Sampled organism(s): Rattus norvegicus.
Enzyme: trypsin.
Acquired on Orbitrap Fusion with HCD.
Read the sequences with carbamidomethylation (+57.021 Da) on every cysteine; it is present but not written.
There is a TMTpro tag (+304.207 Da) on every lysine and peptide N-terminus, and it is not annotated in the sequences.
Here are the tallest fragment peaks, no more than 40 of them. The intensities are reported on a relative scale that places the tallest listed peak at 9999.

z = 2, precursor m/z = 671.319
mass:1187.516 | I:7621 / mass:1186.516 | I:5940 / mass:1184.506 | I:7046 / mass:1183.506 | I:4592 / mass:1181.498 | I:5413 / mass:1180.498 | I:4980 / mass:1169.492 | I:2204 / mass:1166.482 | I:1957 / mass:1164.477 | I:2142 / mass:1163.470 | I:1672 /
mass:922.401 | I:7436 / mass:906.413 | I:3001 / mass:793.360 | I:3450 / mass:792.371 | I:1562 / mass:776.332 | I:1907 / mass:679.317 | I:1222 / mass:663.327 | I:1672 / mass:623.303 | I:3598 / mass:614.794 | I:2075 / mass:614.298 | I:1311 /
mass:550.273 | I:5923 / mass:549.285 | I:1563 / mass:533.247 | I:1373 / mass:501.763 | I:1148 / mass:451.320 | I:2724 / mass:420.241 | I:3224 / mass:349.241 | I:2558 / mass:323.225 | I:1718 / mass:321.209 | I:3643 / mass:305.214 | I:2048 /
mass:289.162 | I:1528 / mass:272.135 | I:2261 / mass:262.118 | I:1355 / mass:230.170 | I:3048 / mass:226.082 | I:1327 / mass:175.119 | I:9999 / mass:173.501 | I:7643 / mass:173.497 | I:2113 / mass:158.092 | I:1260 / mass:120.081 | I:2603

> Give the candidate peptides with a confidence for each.
DENENFNR (confidence 99%)

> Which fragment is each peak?
175.12  y1+
289.16  y2+
550.27  y4+
679.32  y5+
793.36  y6+
922.40  y7+
420.24  b1+
549.29  b2+
663.33  b3+
792.37  b4+
906.41  b5+
158.09  y1-NH3+
272.14  y2-NH3+
533.25  y4-NH3+
776.33  y6-NH3+
120.08  Imm-F
305.21  intact tag

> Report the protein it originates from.
C-X-C chemokine receptor type 4 (Cxcr4, O08565), residues 28 to 35 (other genes whose proteins hold it: 1).

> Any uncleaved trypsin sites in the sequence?
No site was missed.

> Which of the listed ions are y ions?
y1, y2, y4, y5, y6 and y7.

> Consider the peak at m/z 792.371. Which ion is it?
The ion b4+ gives the peak at m/z 792.371; it corresponds to the first 4 residues (DENE), charge 1+.